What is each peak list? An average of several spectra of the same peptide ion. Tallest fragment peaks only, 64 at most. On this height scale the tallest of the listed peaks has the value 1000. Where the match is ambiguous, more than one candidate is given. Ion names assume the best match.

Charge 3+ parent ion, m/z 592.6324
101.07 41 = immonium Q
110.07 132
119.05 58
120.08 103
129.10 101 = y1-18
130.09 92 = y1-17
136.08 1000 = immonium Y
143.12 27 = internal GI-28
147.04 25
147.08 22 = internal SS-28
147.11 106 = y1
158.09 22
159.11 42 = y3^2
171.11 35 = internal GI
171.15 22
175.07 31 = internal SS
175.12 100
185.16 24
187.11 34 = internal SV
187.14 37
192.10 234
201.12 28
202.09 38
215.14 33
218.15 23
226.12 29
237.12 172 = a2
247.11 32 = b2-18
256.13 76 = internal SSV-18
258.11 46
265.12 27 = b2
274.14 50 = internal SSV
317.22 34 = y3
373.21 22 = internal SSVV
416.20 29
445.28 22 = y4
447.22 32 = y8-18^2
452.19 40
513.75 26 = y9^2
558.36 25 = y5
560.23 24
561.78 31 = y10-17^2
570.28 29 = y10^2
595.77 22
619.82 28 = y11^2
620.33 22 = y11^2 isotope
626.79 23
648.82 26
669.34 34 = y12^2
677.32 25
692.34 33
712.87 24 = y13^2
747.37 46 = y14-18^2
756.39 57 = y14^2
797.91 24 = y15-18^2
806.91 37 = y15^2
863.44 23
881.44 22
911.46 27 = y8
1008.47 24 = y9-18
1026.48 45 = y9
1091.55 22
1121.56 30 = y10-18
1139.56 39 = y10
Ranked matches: {"YTSSVVIDESVIQGIK, carrying a potassium ion in place of a proton (+37.956 Da) at an undetermined site": 0.99}
Source protein: Acetate kinase (ackA, P0A6A3)
Location: 99-114
Species: Escherichia coli

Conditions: The sample comes from Escherichia coli. How were the ions fragmented? By HCD.